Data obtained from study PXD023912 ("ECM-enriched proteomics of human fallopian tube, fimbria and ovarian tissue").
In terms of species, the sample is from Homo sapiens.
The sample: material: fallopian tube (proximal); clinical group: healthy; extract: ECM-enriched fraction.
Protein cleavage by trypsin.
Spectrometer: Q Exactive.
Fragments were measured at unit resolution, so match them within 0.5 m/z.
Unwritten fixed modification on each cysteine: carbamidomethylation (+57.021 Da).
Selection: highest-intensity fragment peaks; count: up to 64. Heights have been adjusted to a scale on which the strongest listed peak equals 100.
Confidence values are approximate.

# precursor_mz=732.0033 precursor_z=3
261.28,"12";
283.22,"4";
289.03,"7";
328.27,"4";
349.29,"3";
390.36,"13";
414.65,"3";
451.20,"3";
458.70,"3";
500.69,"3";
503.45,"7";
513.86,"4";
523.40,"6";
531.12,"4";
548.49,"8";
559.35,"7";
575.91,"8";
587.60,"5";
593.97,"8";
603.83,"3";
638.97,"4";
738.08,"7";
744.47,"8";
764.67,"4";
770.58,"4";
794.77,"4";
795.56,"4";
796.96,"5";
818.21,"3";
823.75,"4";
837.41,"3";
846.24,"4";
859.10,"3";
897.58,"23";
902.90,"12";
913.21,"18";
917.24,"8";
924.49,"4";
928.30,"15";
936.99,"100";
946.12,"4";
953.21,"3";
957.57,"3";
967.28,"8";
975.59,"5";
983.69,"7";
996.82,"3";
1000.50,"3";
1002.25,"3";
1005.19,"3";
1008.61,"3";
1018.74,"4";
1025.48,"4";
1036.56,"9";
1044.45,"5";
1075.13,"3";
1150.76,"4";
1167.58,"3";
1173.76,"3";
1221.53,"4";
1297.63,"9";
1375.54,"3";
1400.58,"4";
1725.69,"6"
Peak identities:
m/z 289.03: y2
m/z 390.36: y3
m/z 559.35: y10²⁺
m/z 796.96: b15²⁺
m/z 818.21: b8
m/z 902.90: b17²⁺
m/z 917.24: b9
m/z 1000.50: y9-H2O
Best candidate: GDTDGEDQVCVSEISIVTNR (prob. 0.90)
Modified residues: only the fixed ones; Elemental formula: C87H144N26O38S; Theoretical neutral mass: 2192.9856 Da; Mass error: +1.1 ppm; Matched intensity: 13%; Protein match: Aftiphilin (AFTPH, Q6ULP2); Position in protein: 289-308; Species: Homo sapiens